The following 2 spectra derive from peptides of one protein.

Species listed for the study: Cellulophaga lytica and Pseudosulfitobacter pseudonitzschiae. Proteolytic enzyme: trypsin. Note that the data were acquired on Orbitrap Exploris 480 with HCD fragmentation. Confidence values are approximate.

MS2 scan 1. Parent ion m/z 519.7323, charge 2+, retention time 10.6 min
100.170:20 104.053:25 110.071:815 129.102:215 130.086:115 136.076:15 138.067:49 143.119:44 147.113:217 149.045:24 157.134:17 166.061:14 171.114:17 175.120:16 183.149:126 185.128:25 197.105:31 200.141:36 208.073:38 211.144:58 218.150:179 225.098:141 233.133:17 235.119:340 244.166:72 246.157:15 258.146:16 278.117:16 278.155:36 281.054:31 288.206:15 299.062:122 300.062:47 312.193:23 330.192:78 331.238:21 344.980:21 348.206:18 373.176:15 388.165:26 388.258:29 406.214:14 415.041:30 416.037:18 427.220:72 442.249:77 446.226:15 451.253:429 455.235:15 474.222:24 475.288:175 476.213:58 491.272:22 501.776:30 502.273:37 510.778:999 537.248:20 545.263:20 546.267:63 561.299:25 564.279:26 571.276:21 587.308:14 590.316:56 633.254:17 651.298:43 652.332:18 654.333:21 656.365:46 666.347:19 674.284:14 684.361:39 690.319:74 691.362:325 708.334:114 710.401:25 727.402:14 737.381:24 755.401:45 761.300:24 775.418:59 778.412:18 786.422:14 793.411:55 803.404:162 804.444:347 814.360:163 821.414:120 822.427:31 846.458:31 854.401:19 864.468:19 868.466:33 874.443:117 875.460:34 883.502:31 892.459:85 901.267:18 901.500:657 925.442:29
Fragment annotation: 147.113 = y1+, 278.155 = y2+, 406.214 = y3+, 537.248 = y4+, 651.298 = y5+, 814.360 = y6+, 476.213 = y7++, 225.098 = b2+, 388.165 = b3+, 633.254 = b5+, 761.300 = b6+, 129.102 = y1-H2O+, 130.086 = y1-NH3+, 197.105 = a2+, 104.053 = immonium M, 110.071 = immonium H, 136.076 = immonium Y
Peptide candidates:
1. SHYNMQMK	confident
Another precursor seems to contribute: HPLTDSGLAK (2+, m/z 519.78): 218.150 = y2+, 235.119 = b2+, 348.206 = b3+, 388.258 = y4+, 475.288 = y5+, 564.279 = b5+, 590.316 = y6+, 691.362 = y7+, 708.334 = b7+, 804.444 = y8+, 821.414 = b8+, 892.459 = b9+, 901.500 = y9+

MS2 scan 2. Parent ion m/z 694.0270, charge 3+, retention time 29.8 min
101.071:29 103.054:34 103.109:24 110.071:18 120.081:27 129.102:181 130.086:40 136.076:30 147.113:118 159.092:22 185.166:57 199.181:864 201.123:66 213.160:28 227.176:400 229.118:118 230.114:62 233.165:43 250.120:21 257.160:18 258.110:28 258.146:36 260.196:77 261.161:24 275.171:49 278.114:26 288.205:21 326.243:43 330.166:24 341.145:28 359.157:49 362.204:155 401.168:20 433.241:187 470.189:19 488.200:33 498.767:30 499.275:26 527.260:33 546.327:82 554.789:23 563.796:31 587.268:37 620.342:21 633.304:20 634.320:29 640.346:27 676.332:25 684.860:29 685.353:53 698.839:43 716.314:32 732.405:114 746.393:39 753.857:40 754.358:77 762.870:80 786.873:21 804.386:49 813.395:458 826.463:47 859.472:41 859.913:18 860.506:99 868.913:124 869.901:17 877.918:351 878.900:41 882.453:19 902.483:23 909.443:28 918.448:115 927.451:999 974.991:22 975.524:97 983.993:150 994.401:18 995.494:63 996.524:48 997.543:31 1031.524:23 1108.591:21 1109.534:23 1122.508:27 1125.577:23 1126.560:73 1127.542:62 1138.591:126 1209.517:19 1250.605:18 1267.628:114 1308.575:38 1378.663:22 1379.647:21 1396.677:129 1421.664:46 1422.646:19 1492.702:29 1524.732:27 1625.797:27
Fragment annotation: 147.113 = y1+, 275.171 = y2+, 362.204 = y3+, 433.241 = y4+, 546.327 = y5+, 732.405 = y6+, 860.506 = y7+, 975.524 = y8+, 1138.591 = y9+, 1267.628 = y10+, 634.320 = y10++, 1396.677 = y11+, 698.839 = y11++, 1524.732 = y12+, 762.870 = y12++, 813.395 = y13++, 877.918 = y14++, 927.451 = y15++, 983.993 = y16++, 227.176 = b2+, 326.243 = b3+, 129.102 = y1-H2O+, 130.086 = y1-NH3+, 257.160 = y2-H2O+, 258.146 = y2-NH3+, 1250.605 = y10-NH3+, 1378.663 = y11-H2O+, 1379.647 = y11-NH3+, 754.358 = y12-NH3++, 804.386 = y13-H2O++, 868.913 = y14-H2O++, 918.448 = y15-H2O++, 974.991 = y16-H2O++, 199.181 = a2+, 185.166 = internal IV-CO, 201.123 = internal VE-CO, 213.160 = internal IV, 229.118 = internal VE, 230.114 = internal TQ, 258.110 = internal QE, 330.166 = internal VET, 341.145 = internal ETQ-H2O, 359.157 = internal ETQ, 488.200 = internal ETQE, 101.071 = immonium Q, 136.076 = immonium Y, 159.092 = immonium W
Peptide candidates:
1. IIVETQEEYDKWIASQK	confident

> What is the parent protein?
Cytochrome c oxidase subunit 2 (Celly_1862, F0RCI8, Cellulophaga lytica).

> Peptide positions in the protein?
SHYNMQMK (318-325), IIVETQEEYDKWIASQK (326-342).

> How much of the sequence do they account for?
Residues covered: 25; residues in the protein: 355; coverage: 7%.